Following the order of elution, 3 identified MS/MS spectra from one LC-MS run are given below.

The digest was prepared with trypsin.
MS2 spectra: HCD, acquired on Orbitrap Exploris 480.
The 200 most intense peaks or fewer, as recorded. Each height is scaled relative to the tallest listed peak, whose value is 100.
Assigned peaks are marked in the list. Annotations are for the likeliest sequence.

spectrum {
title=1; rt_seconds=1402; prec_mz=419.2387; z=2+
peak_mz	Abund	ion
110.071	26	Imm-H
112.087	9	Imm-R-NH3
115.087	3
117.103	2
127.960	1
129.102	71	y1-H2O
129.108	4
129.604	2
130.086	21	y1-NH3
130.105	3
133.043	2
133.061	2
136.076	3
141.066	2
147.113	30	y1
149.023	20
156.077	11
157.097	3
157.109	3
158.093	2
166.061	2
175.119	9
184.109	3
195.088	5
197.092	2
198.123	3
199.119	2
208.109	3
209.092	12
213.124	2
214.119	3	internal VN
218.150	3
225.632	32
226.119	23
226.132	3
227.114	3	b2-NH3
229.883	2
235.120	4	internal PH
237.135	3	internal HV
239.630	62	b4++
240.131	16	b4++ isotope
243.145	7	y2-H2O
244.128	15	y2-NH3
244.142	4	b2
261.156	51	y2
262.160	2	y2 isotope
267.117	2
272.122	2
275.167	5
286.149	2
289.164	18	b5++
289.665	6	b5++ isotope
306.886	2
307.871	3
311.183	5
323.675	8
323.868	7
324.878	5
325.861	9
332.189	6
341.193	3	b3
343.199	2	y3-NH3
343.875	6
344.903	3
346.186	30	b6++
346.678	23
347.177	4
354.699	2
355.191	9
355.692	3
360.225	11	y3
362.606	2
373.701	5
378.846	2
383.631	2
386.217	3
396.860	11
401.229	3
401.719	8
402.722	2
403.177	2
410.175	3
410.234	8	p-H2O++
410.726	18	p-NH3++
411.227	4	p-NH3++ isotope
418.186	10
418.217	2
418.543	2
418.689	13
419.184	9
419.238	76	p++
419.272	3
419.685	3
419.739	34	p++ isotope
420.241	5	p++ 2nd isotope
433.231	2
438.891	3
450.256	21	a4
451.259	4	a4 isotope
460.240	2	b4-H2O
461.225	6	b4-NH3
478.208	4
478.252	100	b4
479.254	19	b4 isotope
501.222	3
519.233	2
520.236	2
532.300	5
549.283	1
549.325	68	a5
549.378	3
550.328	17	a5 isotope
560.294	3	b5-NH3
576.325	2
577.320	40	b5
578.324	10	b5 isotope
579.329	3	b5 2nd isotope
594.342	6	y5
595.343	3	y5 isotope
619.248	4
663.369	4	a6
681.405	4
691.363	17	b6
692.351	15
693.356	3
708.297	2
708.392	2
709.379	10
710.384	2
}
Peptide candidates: {"RSPHVNK": "95%"}
Monoisotopic mass: 836.4617 Da
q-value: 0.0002
Precursor neutral mass: 836.463 Da
Residues whose order the peaks leave open: R1-S2

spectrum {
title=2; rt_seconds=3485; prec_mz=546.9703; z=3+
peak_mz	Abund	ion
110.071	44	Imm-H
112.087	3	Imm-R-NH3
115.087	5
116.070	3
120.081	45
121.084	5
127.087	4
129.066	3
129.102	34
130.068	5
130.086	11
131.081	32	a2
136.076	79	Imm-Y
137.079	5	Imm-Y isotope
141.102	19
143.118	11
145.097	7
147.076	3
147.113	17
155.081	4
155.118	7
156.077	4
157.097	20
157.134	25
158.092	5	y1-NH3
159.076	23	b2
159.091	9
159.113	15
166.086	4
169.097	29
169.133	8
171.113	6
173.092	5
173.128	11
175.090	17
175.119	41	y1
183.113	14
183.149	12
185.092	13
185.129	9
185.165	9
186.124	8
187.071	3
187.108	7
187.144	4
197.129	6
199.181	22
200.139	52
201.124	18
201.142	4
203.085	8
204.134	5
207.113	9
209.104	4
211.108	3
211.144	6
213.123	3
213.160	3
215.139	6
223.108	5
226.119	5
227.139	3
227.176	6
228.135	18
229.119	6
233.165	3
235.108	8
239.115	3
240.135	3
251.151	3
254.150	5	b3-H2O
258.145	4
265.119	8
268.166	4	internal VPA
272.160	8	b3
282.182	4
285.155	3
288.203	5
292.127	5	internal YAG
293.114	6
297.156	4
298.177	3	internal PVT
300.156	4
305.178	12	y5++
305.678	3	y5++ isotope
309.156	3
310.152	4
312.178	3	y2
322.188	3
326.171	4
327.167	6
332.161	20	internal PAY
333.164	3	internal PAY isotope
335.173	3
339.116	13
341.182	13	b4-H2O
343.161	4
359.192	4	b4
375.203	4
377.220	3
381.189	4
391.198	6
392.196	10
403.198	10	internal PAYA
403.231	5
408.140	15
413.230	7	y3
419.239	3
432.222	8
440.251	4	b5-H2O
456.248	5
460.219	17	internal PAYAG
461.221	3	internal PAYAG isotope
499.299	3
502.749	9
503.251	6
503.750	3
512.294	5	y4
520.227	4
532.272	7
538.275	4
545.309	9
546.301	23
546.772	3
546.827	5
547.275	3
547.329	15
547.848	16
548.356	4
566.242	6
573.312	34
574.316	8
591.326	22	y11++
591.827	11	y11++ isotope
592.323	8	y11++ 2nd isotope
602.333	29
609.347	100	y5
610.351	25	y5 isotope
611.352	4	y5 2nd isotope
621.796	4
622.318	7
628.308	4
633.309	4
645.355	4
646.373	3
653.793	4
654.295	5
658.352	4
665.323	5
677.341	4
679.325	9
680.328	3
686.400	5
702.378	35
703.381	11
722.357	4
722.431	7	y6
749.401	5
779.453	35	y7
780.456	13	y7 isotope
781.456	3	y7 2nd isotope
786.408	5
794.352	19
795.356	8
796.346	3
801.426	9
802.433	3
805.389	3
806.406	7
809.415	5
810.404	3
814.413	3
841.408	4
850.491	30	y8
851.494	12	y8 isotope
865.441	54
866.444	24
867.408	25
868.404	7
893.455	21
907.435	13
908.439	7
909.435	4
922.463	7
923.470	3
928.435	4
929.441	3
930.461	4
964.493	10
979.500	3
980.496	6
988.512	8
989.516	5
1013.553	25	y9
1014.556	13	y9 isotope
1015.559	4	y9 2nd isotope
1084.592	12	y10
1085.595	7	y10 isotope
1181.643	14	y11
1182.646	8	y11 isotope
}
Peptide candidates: {"SAISVPAYAGIPVTHR": "99%"}
Monoisotopic mass: 1637.8889 Da
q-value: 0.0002
Precursor neutral mass: 1637.889 Da
Residues whose order the peaks leave open: S1-A2

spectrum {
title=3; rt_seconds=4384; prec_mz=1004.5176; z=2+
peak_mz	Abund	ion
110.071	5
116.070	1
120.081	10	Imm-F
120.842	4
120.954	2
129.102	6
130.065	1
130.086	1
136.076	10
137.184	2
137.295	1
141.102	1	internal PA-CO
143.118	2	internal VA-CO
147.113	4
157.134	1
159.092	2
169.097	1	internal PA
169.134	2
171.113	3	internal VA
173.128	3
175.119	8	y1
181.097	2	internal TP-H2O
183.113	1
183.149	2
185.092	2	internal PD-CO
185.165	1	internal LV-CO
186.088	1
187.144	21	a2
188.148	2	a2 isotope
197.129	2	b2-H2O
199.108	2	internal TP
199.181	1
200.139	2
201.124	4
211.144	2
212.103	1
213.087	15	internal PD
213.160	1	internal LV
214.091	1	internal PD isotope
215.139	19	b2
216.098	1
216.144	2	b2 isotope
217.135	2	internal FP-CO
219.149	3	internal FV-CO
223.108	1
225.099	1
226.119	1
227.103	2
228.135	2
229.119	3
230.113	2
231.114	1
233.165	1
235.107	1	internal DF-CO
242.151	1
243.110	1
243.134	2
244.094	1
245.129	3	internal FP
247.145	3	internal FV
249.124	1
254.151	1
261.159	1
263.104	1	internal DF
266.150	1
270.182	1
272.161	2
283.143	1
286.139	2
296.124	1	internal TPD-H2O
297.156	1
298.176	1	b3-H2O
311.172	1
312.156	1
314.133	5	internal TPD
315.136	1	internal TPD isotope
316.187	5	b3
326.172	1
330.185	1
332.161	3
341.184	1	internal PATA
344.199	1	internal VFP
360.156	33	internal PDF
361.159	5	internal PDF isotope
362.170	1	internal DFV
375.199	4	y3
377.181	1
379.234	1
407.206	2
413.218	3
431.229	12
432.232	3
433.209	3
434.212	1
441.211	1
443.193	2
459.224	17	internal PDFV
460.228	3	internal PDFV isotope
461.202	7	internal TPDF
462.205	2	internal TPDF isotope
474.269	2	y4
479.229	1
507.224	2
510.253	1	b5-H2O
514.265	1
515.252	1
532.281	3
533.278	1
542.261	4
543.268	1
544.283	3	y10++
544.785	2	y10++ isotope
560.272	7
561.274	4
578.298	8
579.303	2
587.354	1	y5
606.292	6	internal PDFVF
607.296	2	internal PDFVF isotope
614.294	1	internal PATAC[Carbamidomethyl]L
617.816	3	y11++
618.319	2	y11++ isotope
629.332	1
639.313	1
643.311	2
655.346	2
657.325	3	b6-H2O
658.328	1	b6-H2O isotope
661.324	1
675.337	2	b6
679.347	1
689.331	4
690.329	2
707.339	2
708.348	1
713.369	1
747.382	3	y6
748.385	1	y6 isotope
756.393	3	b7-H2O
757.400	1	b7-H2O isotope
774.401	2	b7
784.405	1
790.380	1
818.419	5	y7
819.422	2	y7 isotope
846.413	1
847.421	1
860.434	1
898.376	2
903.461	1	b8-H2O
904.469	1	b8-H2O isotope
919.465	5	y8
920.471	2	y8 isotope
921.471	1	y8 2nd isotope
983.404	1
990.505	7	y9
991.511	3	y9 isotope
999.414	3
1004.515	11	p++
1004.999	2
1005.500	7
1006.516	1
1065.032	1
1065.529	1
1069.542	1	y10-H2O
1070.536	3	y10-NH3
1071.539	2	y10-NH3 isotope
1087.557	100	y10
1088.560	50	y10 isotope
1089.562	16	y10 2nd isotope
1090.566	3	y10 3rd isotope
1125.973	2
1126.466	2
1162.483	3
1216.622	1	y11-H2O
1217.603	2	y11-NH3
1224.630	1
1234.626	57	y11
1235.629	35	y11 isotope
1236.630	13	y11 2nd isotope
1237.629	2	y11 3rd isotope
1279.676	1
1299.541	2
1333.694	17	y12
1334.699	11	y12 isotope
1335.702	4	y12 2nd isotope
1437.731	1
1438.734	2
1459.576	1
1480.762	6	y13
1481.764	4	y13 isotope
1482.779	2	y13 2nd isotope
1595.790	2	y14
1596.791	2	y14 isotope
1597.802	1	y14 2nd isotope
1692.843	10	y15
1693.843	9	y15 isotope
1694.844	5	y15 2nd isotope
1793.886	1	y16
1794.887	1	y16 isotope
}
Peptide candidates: {"TITPDFVFPATAC[Carbamidomethyl]LVAER": "99%"}
Monoisotopic mass: 2007.0135 Da
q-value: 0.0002
Precursor neutral mass: 2007.021 Da
Residues whose order the peaks leave open: T1-I2, A16-E17